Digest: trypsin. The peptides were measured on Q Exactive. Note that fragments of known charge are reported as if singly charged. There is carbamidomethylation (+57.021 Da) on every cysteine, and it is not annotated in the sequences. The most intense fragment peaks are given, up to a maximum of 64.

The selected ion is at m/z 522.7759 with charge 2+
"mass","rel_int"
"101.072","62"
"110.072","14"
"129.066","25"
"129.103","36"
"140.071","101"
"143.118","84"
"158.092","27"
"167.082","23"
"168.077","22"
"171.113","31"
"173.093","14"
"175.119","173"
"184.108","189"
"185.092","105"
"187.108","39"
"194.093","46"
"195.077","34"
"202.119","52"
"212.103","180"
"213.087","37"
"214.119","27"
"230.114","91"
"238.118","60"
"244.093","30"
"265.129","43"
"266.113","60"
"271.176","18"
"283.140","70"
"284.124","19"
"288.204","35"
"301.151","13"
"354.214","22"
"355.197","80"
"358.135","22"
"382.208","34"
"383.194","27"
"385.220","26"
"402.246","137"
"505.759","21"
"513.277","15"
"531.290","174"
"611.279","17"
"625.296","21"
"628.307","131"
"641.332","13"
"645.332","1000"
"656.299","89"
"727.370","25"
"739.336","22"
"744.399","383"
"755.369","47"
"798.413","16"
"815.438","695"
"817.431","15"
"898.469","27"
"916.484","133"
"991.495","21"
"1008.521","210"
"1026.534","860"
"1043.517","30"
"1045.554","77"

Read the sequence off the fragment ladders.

A neutral mass of 1043.537 Da follows from the precursor at m/z 522.7759 with charge 2+.

Reading from the C-terminal end, the y series starts at water plus a proton (19.018):
y1 175.119: +156.101 = R
y2 288.204: +113.085 = L/I
y3 402.246: +114.042 = N
y4 531.290: +129.044 = E
y5 645.332: +114.042 = N
y6 744.399: +99.067 = V
y7 815.438: +71.039 = A
y8 916.484: +101.046 = T
End of the y ladder to MH+: 128.06 = Q

Take a proton (1.007) as the start and read the b series from the N-terminus:
b2 230.114: +229.107 = a gap, perhaps Q + T
b3 301.151: +71.037 = A

This spectrum was matched to QTAVNENIR, which has a computed mass of 1043.536 Da. Note that the steps do not separate L from I.

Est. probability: 0.99
Peak annotations:
| m/z | ion |
|---|---|
| 645.332 | y5 |
| 815.438 | y7 |
| 744.399 | y6 |
| 212.103 | b2-H2O |
| 531.290 | y4 |
| 175.119 | y1 |
| 402.246 | y3 |
| 916.484 | y8 |
| 628.307 | y5-NH3 |
| 230.114 | b2 |
| 143.118 | internal AV-CO |
| 283.140 | b3-H2O |
| 101.072 | a1 |
| 202.119 | a2 |
| 213.087 | b2-NH3 |
| 288.204 | y2 |
| 382.208 | b4-H2O |
| 171.113 | internal AV |
| 244.093 | internal NE |
| 158.092 | y1-NH3 |
| 898.469 | y8-H2O |
| 214.119 | internal VN |
| 383.194 | b4-NH3 |
| 385.220 | y3-NH3 |
| 727.370 | y6-NH3 |
| 358.135 | internal NEN |
| 739.336 | b7-H2O |
| 625.296 | b6-H2O |
| 284.124 | b3-NH3 |
| 271.176 | y2-NH3 |
| 798.413 | y7-NH3 |
| 513.277 | y4-H2O |
| 173.093 | internal TA |
| 301.151 | b3 |